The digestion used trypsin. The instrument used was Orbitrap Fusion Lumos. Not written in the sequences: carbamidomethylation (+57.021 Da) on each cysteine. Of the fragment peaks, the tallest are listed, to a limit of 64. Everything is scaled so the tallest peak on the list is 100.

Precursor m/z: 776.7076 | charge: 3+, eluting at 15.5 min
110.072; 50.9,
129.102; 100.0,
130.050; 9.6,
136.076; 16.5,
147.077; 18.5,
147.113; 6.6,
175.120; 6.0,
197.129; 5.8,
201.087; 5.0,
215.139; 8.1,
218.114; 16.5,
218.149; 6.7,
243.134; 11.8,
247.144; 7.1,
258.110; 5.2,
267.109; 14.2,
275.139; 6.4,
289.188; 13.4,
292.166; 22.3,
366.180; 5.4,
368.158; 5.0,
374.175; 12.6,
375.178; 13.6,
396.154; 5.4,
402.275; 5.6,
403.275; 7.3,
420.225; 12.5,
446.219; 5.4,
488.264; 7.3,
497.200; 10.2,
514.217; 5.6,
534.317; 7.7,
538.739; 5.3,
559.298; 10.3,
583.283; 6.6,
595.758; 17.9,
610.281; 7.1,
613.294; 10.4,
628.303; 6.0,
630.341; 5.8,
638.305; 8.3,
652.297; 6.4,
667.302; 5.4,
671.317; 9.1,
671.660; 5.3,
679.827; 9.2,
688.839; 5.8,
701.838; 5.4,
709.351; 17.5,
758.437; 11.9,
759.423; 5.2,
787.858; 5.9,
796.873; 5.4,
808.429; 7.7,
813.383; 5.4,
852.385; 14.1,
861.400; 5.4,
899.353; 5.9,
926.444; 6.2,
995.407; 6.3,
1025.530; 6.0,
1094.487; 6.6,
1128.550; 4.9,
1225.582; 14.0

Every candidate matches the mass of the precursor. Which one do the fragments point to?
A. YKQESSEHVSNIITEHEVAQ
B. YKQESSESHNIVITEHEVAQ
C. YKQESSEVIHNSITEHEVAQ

B; YKQESSESHNIVITEHEVAQ. The b and y ions that match come to 11 for A, 15 for B and 11 for C.

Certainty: 99%
Fragment assignments: 110.072 immonium H; 130.050 y1-NH3; 136.076 immonium Y; 147.077 y1; 201.087 y2-NH3; 218.114 y2; 275.139 b4++; 292.166 b2; 366.180 int(HEV); 368.158 int(TEH); 396.154 int(EHE); 420.225 b3; 446.219 y4; 497.200 int(TEHE); 538.739 b9++; 583.283 y5; 595.758 b10++; 652.297 b11++; 701.838 b12++; 813.383 y7; 852.385 b7; 926.444 y8; 1025.530 y9